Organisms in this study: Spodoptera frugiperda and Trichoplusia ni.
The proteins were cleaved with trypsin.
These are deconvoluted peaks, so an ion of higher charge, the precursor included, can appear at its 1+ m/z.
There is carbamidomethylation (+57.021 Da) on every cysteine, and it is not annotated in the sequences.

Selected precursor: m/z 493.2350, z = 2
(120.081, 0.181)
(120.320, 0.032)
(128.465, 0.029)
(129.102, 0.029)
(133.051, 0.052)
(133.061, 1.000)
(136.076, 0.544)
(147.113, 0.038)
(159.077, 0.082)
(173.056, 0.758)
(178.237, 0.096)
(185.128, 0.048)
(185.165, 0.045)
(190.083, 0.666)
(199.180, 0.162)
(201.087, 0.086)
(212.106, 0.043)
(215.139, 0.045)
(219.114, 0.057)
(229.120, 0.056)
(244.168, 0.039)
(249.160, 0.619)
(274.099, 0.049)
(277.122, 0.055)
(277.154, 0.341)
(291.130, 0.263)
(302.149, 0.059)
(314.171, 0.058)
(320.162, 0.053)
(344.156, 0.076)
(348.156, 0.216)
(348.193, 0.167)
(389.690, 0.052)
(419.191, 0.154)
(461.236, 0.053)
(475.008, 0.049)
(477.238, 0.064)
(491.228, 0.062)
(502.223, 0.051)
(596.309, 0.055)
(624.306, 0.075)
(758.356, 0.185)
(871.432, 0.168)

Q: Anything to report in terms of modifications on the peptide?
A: No modifications to list.

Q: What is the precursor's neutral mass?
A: The m/z less the proton mass (1.00728), all multiplied by 2, is 984.455 Da.

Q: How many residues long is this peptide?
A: Peptide length = 9 residues.

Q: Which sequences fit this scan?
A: YLAEFATGN
ID confidence: 99%

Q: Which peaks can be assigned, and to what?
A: F immonium at 120.08, y1 at 133.06, Y immonium at 136.08, internal TG at 159.08, y2-NH3 at 173.06, internal LA at 185.13, y2 at 190.08, internal AE at 201.09, internal FA at 219.11, a2 at 249.16, b2 at 277.15, y3 at 291.13, internal FAT-H2O at 302.15, internal LAE at 314.17, internal FAT at 320.16, y4-H2O at 344.16, internal AEF at 348.16, b3 at 348.19, internal AEFA at 419.19, b4 at 477.24, y5-H2O at 491.23, a5 at 596.31, b5 at 624.31